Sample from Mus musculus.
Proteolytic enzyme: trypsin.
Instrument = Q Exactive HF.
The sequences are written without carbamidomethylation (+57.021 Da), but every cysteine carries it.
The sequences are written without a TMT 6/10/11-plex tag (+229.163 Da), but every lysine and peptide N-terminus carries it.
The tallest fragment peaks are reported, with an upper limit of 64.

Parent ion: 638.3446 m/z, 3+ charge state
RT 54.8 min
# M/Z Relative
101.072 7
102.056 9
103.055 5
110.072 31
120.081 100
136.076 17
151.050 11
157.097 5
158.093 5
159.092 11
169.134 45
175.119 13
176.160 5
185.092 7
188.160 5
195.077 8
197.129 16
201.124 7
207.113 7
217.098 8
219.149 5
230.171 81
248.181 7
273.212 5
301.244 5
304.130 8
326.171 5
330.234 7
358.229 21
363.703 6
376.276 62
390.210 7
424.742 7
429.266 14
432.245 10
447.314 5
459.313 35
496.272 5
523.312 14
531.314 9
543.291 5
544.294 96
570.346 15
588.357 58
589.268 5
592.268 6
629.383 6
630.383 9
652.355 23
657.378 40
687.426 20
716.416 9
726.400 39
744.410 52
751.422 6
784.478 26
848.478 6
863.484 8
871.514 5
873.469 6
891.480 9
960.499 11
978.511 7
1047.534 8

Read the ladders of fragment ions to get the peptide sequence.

The precursor at m/z 638.3446 with charge 3+ has a neutral mass of 1912.012 Da.

From a start of water plus a proton (19.018), the y ions read from the C-terminal end:
y1 376.276: +357.258 = K(+229.16)
y2 523.312: +147.036 = M(+15.99)
y3 652.355: +129.043 = E
y4 751.422: +99.067 = V
y5 848.478: +97.056 = P
From the last y ion to the intact peptide (MH+): 1064.54 = residues left unassigned

Take a proton (1.007) as the start and read the b series from the N-terminus:
b1 358.229: +357.222 = Q with the terminal +229.16
b2 429.266: +71.037 = A
b3 544.294: +115.028 = D
b4 657.378: +113.084 = L/I
b5 744.410: +87.032 = S
b6 891.480: +147.070 = F
b7 978.511: +87.031 = S

The complement of y 848.478 lies 87.04 from b 978.511: S

Record: peptide QADLSFSSPVEM(ox)K, matched; mass 1912.002 Da, calculated. The masses do not tell L from I, so that choice is not read from the ladders.

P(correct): 99%
Interpreted peaks: 101.072 imm Q | 102.056 imm E | 120.081 imm F | 157.097 internal-SP-CO | 169.134 internal-PV-CO | 185.092 internal-SP | 197.129 internal-PV | 201.124 internal-LS | 230.171 whole tag | 326.171 internal-PVE | 330.234 a1 | 358.229 b1 | 376.276 y1 | 424.742 y5(2+) | 429.266 b2 | 459.313 y2-CH4SO | 523.312 y2 | 544.294 b3 | 588.357 y3-CH4SO | 629.383 a4 | 652.355 y3 | 657.378 b4 | 687.426 y4-CH4SO | 716.416 a5 | 726.400 b5-H2O | 744.410 b5 | 751.422 y4 | 784.478 y5-CH4SO | 848.478 y5 | 863.484 a6 | 871.514 y6-CH4SO | 873.469 b6-H2O | 891.480 b6 | 960.499 b7-H2O | 978.511 b7 | 1047.534 b8-H2O